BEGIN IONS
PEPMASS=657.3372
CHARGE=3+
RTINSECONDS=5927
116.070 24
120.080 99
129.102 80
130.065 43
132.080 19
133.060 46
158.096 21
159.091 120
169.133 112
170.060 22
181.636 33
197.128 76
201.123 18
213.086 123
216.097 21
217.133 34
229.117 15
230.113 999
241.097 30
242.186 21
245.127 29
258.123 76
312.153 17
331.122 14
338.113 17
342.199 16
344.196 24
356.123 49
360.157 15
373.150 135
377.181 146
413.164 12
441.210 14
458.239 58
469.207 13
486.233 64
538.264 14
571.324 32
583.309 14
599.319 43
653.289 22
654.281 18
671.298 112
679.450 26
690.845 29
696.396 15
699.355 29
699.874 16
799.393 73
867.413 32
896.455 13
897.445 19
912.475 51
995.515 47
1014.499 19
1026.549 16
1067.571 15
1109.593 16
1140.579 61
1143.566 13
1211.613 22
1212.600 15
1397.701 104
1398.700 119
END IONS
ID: WADIIKPGSVNTDPVFPN, high
Modifications: none; Monoisotopic mass: 1968.9945 Da; Bond coverage: 8 of 17; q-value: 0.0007; Observed mass: 1968.990 Da
Matched peaks: 133.060 = y1 +N; 230.113 = y2 +P; 377.181 = y3 +F; 258.123 = b2 +WA; 373.150 = b3 +D; 486.233 = b4 +I; 599.319 = b5 +I; 1397.701 = b13; 699.355 = b13 2+; 213.086 = y2-NH3; 360.157 = y3-NH3; 458.239 = y4-H2O; 671.298 = y6-NH3; 690.845 = b13-NH3 2+; 571.324 = a5; 169.133 = int. PV-CO; 197.128 = int. PV; 201.123 = int. DI-CO; 216.097 = int. NT; 217.133 = int. FP-CO; 229.117 = int. DI; 242.186 = int. IK; 245.127 = int. FP; 312.153 = int. DPV; 331.122 = int. NTD; 342.199 = int. DII; 344.196 = int. PVF; 120.080 = immonium F; 159.091 = immonium W; 1398.700 = b13 iso1

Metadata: Taxonomy: Arabidopsis thaliana. Conditions of this sample: genotype: DCS2 overexpression (YFP tag); treatment: immunoprecipitation bait DCS2 (YFP tag). The peptides come from proteins digested with trypsin. Measured on Orbitrap Fusion (HCD).